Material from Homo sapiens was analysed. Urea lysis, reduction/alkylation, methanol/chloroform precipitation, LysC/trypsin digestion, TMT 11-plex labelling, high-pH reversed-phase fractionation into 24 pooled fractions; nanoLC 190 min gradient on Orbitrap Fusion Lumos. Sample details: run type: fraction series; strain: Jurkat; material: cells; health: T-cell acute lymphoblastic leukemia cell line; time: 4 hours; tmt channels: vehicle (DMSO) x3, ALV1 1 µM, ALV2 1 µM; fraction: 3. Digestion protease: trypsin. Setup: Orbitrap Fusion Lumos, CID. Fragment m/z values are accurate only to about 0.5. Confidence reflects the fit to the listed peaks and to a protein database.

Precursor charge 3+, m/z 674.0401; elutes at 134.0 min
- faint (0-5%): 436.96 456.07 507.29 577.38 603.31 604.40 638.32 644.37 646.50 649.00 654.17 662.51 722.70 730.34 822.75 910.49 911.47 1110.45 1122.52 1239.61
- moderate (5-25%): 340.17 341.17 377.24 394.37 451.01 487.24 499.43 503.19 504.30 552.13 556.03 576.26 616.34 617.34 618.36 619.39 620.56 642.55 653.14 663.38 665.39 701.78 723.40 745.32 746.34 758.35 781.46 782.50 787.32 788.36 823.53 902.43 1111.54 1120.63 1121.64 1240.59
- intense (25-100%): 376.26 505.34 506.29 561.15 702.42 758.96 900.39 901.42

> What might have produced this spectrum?
[TMT6plex]-NEEQGIPLEYLEK[TMT6plex]
ID confidence: 99%
Other candidates: none

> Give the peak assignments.
y1 = 376.26, y2 = 505.34, y3 = 618.36, y4 = 781.46, y5 = 910.49, y7 = 1120.63, y7²⁺ = 561.15, b4 = 730.34, b5 = 787.32, b6 = 900.39, b6²⁺ = 451.01, b7²⁺ = 499.43, b8 = 1110.45, b8²⁺ = 556.03, b9 = 1239.61, b9²⁺ = 620.56, b10²⁺ = 701.78, b11²⁺ = 758.35, y2-H2O = 487.24, y1 iso1 = 377.24, y2 iso1 = 506.29, y3 iso1 = 619.39

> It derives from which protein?
Deoxycytidine kinase (DCK, P27707), residues 195 to 207.

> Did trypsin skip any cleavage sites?
Count: 0.

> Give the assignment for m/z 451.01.
The annotation at m/z 451.01 is b6²⁺, which stands for the first 6 residues (NEEQGI), charge 2+.

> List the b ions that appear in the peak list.
b4, b5, b6, b7, b8, b9, b10 and b11.